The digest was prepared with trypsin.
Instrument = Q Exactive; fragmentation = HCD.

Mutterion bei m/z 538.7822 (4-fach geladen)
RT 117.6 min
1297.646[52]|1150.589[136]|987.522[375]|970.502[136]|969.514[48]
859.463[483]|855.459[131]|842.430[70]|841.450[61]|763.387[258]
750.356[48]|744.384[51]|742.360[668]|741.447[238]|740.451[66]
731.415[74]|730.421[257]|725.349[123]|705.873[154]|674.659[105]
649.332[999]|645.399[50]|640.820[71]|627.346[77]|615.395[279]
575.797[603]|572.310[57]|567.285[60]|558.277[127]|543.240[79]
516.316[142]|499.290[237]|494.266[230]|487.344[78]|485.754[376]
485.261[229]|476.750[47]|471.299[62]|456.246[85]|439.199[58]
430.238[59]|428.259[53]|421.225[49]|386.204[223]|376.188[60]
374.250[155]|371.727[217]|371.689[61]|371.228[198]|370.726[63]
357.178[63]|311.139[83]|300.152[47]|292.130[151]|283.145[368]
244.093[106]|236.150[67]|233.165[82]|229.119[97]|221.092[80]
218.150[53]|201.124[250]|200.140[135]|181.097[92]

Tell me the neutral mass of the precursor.
Multiplying (m/z − 1.00728) by 4 gives a neutral mass of 2151.100 Da.

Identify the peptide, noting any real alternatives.
AKADIQDIFYQEDQIRAK (0.99)

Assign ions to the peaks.
218.150	y(2)+
374.250	y(3)+
615.395	y(5)+
730.421	y(6)+
859.463	y(7)+
430.238	y(7)++
987.522	y(8)+
494.266	y(8)++
1150.589	y(9)+
575.797	y(9)++
1297.646	y(10)+
649.332	y(10)++
705.873	y(11)++
763.387	y(12)++
200.140	b(2)+
386.204	b(4)+
499.290	b(5)+
627.346	b(6)+
371.689	b(7)++
855.459	b(8)+
201.124	y(2)-NH3+
841.450	y(7)-H2O+
842.430	y(7)-NH3+
421.225	y(7)-H2O++
969.514	y(8)-H2O+
970.502	y(8)-NH3+
485.261	y(8)-H2O++
485.754	y(8)-NH3++
567.285	y(9)-NH3++
640.820	y(10)-NH3++
725.349	b(7)-NH3+
229.119	internal-DI
244.093	internal-QD
283.145	internal-FY-CO
292.130	internal-YQ
311.139	internal-FY
357.178	internal-DIQ
376.188	internal-DIF
439.199	internal-FYQ

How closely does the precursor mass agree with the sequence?
The mass error is +1.7 ppm, as the calculated m/z is 538.7813.

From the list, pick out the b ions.
b2, b4, b5, b6, b7 and b8.

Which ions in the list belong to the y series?
y2, y3, y5, y6, y7, y8, y9, y10, y11 and y12.

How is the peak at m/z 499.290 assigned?
m/z: 499.290 | Ion: b(5)+ | Description: the first 5 residues (AKADI), charge 1+